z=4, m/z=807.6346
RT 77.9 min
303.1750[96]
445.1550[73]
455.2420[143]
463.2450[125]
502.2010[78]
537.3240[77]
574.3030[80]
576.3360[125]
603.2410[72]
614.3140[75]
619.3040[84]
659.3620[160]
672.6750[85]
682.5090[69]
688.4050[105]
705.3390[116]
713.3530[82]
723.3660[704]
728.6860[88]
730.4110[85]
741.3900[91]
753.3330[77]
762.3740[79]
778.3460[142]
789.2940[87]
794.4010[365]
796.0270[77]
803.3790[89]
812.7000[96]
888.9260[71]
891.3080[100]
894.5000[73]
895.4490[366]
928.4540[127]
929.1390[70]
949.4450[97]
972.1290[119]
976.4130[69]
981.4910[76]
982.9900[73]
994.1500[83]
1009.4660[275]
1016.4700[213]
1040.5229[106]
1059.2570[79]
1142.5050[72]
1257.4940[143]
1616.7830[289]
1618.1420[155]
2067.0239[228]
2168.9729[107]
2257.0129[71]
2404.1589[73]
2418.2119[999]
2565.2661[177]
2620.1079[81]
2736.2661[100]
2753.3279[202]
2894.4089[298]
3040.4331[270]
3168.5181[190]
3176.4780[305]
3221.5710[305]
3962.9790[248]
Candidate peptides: {"DAEEW[+15.9949]FHTKSAELNKEVSTNTAM[+15.9949]IQTSK": 0.35}
Annotation: b4 (445.1550), y4 (463.2450), y5 (576.3360), y13++ (713.3530), y6 (723.3660), b20+++ (778.3460), y7 (794.4010), p-NH3++++ (803.3790), y8 (895.4490), y24+++ (928.4540), b9-H2O (1142.5050), y25-H2O (2894.4089)

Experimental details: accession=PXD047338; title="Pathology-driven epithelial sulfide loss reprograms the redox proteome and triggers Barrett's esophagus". Sample source (organism): Homo sapiens. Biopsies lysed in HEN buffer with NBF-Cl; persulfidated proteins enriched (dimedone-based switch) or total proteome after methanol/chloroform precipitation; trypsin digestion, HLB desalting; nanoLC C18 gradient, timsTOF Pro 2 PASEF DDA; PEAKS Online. Sample conditions: material: esophageal biopsy. Protein cleavage by trypsin. Measured on timsTOF Pro 2.